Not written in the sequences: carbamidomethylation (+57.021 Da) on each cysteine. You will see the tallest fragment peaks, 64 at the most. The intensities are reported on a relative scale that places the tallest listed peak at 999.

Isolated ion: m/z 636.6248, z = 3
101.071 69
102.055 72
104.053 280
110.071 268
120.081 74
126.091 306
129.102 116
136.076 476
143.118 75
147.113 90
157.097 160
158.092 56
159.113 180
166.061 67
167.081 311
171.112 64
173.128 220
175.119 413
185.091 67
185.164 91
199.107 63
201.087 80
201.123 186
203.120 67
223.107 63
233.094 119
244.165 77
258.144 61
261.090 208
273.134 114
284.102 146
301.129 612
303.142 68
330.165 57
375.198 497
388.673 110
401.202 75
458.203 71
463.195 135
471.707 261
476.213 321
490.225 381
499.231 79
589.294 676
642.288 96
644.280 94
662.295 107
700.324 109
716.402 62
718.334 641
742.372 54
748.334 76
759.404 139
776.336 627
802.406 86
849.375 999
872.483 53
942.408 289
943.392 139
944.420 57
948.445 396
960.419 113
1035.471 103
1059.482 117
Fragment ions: 175.119 y1 +R, 375.198 y3 +AE, 490.225 y4 +D, 589.294 y5 +V, 718.334 y6 +E, 849.375 y7 +M, 948.445 y8 +V, 1035.471 y9 +S, 301.129 b2 +YH, 499.231 b4 +PT, 662.295 b5 +Y, 776.336 b6 +N, 388.673 b6(2+), 960.419 b8 +PS, 1059.482 b9 +V, 158.092 y1-NH3, 700.324 y6-H2O, 644.280 b5-H2O, 942.408 b8-H2O, 943.392 b8-NH3, 471.707 b8-H2O(2+), 273.134 a2, 157.097 internal PS-CO, 167.081 internal PS-H2O, 171.112 internal PT-CO, 185.091 internal PS, 199.107 internal PT, 201.087 internal AE, 233.094 internal ME-CO, 261.090 internal ME, 476.213 internal PTYN, 102.055 immonium E, 104.053 immonium M, 110.071 immonium H, 136.076 immonium Y
Possible sequences:
1. YHPTYNPSVMEVDAER: 99%
Error: +0.3 ppm | Intensity explained: 76% | Bond coverage: 12 of 15 | Organism: Streptomyces coelicolor

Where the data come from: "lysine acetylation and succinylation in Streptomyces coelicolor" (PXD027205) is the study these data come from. The sample originates from Streptomyces coelicolor. Recorded for this sample: strain: M145; material: mycelium cells; medium: TSB with 50 mM glucose; time: log phase, 2 days. Digestion: trypsin. Data were collected with HCD fragmentation on Q Exactive HF-X.